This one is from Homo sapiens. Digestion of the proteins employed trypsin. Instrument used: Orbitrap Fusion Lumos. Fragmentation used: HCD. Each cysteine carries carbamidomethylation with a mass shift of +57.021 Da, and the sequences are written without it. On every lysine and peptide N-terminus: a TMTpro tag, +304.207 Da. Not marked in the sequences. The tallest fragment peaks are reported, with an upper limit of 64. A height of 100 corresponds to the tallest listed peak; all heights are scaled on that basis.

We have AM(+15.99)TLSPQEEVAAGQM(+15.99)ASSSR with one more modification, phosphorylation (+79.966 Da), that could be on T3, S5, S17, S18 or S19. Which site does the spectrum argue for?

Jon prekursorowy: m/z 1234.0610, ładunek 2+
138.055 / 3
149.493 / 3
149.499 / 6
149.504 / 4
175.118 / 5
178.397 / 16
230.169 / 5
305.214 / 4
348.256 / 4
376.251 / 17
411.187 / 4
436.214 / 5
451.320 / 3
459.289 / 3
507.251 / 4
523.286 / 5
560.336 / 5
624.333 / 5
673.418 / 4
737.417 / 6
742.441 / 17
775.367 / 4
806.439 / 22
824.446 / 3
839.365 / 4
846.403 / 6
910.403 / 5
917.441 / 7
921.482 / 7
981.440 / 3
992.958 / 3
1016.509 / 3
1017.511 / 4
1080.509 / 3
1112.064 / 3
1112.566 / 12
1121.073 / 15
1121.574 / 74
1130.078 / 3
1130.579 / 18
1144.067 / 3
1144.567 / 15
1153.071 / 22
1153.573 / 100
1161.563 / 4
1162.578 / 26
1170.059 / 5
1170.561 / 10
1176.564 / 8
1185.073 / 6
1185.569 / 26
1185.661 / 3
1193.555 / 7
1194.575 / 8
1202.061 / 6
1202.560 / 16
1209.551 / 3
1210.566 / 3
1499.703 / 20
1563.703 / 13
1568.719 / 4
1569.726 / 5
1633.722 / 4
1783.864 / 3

Position of the modification: S5. Written out: AM(+15.99)TLS(+79.97)PQEEVAAGQM(+15.99)ASSSR. S5, not T3, is consistent with b3 at 624.333 and b4 at 737.417. On the basis of y4 at 436.214, y9 at 910.403 and y15 at 1563.703, the site that fits is S5, not S17. Evidence: y4 at 436.214, y9 at 910.403 and y15 at 1563.703. Fits S5. Does not fit S18.

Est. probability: 0.99
Identified fragments:
| m/z | ion |
|---|---|
| 175.118 | y1 |
| 305.214 | tag ion |
| 348.256 | a1 |
| 376.251 | b1 |
| 436.214 | y4 |
| 459.289 | b2-CH4SO |
| 507.251 | y5 |
| 523.286 | b2 |
| 560.336 | b3-CH4SO |
| 624.333 | b3 |
| 673.418 | b4-CH4SO |
| 737.417 | b4 |
| 775.367 | y8-CH4SO |
| 806.439 | b5-H3PO4 |
| 839.365 | y8 |
| 846.403 | y9-CH4SO |
| 910.403 | y9 |
| 917.441 | y10-CH4SO |
| 981.440 | y10 |
| 1016.509 | y11-CH4SO |
| 1080.509 | y11 |
| 1185.073 | prec-H3PO4++ |
| 1194.575 | b8-CH4SO |
| 1202.061 | prec-CH4SO++ |
| 1202.560 | prec-CH4SO++ 13C |
| 1209.551 | y12 |
| 1499.703 | y15-CH4SO |
| 1563.703 | y15 |